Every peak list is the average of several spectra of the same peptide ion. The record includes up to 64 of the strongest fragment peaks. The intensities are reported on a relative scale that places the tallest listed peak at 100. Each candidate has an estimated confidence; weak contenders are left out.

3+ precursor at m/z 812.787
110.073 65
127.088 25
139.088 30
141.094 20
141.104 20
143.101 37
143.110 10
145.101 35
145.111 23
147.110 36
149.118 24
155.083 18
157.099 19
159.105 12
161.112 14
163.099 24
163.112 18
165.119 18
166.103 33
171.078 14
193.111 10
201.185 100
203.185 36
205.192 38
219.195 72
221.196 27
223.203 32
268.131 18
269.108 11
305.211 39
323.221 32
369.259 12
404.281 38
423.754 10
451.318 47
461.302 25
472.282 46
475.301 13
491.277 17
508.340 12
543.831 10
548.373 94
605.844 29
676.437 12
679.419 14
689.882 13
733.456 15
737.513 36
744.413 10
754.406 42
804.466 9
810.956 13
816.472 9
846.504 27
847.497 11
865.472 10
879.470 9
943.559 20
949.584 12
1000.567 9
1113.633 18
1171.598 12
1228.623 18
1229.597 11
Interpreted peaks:
y1 +K(itraq8)	451.318
y2 +P	548.373
y3 +M	679.419
y4 +H	816.472
b1 +(itraq8)-K(itraq8)	737.513
b1(2+)	369.259
b3 +PD	949.584
b3(2+)	475.301
b4(2+) +H	543.831
b6(2+) +YE	689.882
b7(2+) +E	754.406
b8(2+) +I	810.956
b9(2+) +H	879.470
Imm-H	110.073
cleaved tag	305.211
Match: (itraq8)-K(itraq8)PDHYEEIHMPK(itraq8)
Est. probability: 99%
Molecular formula: C89[13C]21H174N27[15N]3O29S
Theoretical neutral mass: 2435.3399 Da
Share of listed intensity explained: 27%
Protein match: Cytochrome bo(3) ubiquinol oxidase subunit 1 (cyoB, P0ABI8)
Order taken from the database: P2-D3, Y5-E6

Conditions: The sample material stems from Escherichia coli. Ions fragmented via HCD.